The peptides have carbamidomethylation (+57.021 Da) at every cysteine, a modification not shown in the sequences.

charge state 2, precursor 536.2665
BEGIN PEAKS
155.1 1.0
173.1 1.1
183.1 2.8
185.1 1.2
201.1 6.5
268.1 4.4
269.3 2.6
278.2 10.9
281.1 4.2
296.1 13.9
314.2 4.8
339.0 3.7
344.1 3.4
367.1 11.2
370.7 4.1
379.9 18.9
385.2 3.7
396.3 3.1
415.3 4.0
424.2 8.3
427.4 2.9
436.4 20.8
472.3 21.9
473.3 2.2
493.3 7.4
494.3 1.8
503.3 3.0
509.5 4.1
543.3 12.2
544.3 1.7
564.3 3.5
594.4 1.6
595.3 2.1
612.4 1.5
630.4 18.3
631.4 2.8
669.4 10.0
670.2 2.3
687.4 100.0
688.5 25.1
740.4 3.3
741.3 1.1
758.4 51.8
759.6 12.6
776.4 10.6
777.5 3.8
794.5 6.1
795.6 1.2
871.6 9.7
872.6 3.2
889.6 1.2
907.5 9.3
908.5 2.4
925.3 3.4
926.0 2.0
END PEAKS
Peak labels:
| m/z | ion |
|---|---|
| 183.1 | b2-H2O+ |
| 201.1 | b2+ |
| 278.2 | y2+ |
| 296.1 | b3-H2O+ |
| 314.2 | b3+ |
| 344.1 | y7++ |
| 379.9 | y8++ |
| 385.2 | b4+ |
| 415.3 | y3+ |
| 424.2 | b5-H2O+ |
| 436.4 | y9++ |
| 472.3 | y4+ |
| 473.3 | y4+ isotope |
| 543.3 | y5+ |
| 544.3 | y5+ isotope |
| 612.4 | y6-H2O+ |
| 630.4 | y6+ |
| 631.4 | y6+ isotope |
| 669.4 | y7-H2O+ |
| 670.2 | y7-H2O+ isotope |
| 687.4 | y7+ |
| 688.5 | y7+ isotope |
| 740.4 | y8-H2O+ |
| 741.3 | y8-H2O+ isotope |
| 758.4 | y8+ |
| 759.6 | y8+ isotope |
| 776.4 | b9-H2O+ |
| 777.5 | b9-H2O+ isotope |
| 794.5 | b9+ |
| 795.6 | b9+ isotope |
| 871.6 | y9+ |
| 872.6 | y9+ isotope |
| 907.5 | b10-H2O+ |
First choice: EALAGSAGHMK, confident
Chemical formula: C44H74N14O15S; Intensity explained: 85%; Backbone bonds with an ion: 8 of 10; Source protein: Putative ribosomal RNA large subunit methyltransferase YwbD (ywbD, P39587); Location: 24-34; Taxon: Bacillus subtilis; Precursor neutral mass: 1070.518 Da; Order not shown by the fragments: E1-A2, M10-K11

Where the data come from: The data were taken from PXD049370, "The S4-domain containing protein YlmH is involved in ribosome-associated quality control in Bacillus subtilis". This one is from Bacillus subtilis subsp. subtilis str. 168. Sample details: strain: 168; material: cells; medium: LB; extract: anti-FLAG affinity pull-down, in-gel tryptic digest. Protein digestion was performed with trypsin. The mass spectrometer was Q Exactive Plus. Fragments were measured at unit resolution, so match them within 0.5 m/z.